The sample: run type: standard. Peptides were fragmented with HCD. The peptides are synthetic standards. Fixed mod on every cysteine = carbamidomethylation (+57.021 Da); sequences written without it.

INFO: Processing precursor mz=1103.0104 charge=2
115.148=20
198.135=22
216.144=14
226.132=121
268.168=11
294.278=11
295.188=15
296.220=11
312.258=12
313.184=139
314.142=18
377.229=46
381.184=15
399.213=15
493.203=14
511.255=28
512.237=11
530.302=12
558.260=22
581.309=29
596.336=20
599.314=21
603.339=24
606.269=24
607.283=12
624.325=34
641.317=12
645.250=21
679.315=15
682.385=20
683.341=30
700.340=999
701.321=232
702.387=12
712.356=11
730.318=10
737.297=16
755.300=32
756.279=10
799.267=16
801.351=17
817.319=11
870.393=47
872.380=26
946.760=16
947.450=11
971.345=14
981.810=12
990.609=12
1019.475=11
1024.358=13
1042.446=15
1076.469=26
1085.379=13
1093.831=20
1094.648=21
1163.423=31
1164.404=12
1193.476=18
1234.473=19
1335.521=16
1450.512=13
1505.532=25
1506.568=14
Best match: PQSPTLMDTASGFGDPPETRT
Estimated confidence: 60%
Observed mass: 2204.006 Da
Peak annotations: 511.26 [b5]; 596.34 [a6]; 624.33 [b6]; 683.34 [y6-NH3]; 870.39 [b8]; 1019.48 [y9]